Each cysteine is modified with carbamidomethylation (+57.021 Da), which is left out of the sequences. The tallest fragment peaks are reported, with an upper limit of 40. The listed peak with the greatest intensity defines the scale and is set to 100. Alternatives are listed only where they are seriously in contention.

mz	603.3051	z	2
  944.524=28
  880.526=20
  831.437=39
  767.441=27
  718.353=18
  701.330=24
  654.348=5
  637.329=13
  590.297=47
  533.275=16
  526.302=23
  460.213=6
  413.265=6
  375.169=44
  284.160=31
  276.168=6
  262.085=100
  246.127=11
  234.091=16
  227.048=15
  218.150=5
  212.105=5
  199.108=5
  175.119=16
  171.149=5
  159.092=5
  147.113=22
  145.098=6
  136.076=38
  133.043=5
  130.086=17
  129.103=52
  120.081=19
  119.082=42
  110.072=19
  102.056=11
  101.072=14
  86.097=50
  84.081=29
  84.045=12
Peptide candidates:
1) TCILQGPM[+15.9949]AAK | 0.99
Modified residues: oxidation on M8
Formula: C50H88N14O16S2
Calculated mass: 1204.5944 Da
Precursor error: +1.0 ppm
Intensity explained: 70%
Precursor neutral mass: 1204.596 Da
Order taken from the database: T1-C2, P7-A9
Identified fragments: Imm-Q-NH3 (84.045), Imm-K-NH3 (84.081), Imm-L/I (86.097), Imm-Q (101.072), y1-H2O+ (129.103), y1-NH3+ (130.086), Imm-C(cam) (133.043), y1+ (147.113), y2+ (218.150), a2+ (234.091), b2+ (262.085), b3+ (375.169), y6-CH4SO+ (526.302), y5+ (533.275), y6+ (590.297), y7-NH3+ (701.330), y7+ (718.353), y8-CH4SO+ (767.441), y8+ (831.437), y9-CH4SO+ (880.526), y9+ (944.524)

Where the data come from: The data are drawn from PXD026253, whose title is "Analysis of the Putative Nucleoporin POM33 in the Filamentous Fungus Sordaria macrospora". The analysed material came from Sordaria macrospora. The digesting enzyme was trypsin. These spectra were measured on Q Exactive HF. Where isotope peaks gave a fragment's charge, it was converted to its singly charged m/z.